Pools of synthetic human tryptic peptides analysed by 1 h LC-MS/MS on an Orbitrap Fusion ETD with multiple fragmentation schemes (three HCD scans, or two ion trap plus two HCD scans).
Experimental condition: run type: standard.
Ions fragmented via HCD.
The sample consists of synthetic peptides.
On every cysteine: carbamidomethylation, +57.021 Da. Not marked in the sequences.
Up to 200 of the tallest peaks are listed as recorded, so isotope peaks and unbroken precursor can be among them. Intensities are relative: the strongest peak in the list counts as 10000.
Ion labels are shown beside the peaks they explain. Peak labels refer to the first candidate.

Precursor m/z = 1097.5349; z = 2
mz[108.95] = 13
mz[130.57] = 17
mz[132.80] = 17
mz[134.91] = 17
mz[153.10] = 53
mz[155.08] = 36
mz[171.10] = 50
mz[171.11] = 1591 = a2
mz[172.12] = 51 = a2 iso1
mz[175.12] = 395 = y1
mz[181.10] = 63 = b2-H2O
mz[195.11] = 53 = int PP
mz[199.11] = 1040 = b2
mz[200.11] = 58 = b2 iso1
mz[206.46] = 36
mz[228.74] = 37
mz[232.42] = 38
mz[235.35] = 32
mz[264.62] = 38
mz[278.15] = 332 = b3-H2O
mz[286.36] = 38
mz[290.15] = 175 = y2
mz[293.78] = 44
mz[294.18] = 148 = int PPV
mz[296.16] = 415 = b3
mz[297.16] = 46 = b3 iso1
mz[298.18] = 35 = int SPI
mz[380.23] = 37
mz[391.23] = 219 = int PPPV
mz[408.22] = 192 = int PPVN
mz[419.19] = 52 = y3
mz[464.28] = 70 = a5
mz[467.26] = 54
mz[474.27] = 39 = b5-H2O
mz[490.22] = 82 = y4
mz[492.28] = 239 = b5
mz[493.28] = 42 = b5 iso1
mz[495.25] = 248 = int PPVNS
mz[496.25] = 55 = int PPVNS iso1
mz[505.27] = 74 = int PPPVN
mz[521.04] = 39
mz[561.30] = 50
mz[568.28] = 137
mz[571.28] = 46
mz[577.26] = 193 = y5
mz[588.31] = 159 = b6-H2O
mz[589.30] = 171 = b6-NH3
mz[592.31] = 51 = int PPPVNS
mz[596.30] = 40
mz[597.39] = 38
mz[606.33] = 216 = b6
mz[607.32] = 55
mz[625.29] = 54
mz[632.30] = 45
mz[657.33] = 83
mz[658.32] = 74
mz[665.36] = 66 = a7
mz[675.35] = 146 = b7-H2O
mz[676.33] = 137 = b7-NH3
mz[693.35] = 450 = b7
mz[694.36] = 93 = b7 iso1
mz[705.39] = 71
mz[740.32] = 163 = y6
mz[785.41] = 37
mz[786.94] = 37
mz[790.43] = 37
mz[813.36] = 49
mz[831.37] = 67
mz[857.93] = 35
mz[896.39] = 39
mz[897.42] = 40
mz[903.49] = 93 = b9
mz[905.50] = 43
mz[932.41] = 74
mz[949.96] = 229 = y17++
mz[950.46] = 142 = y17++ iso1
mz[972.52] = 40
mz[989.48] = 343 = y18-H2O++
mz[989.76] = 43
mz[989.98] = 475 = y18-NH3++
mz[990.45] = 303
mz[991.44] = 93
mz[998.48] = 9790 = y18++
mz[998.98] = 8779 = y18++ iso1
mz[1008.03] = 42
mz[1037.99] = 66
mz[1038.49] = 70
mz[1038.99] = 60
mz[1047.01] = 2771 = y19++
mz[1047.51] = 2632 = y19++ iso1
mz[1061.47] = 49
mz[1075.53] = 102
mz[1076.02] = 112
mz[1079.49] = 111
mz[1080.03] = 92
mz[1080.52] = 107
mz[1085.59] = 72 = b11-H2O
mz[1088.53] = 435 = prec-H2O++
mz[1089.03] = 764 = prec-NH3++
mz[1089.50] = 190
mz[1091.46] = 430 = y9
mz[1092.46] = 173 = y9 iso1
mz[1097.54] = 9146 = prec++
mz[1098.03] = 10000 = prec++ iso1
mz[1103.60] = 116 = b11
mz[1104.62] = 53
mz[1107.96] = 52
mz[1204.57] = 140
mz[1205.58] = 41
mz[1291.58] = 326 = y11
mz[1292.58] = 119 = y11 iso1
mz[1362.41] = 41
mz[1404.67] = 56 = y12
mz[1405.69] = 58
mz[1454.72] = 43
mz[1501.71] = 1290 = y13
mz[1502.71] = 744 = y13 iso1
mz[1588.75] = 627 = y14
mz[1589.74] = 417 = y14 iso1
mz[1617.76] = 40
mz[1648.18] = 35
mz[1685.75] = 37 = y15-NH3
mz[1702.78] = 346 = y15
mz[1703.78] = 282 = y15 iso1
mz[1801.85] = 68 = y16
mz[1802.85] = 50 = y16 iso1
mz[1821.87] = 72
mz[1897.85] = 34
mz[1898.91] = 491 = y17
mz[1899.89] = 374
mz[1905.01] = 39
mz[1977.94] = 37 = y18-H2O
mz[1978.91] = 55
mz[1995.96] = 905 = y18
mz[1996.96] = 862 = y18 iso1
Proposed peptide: TPPPVNSPISITSYYSAEDR
Match confidence: 0.99
Formula: C97H148N24O34; Calculated monoisotopic mass: 2193.0590 Da; Share of listed intensity explained: 93%; Bond coverage: 16 of 19; Residues the ladder does not order: S10-I11, T12-Y14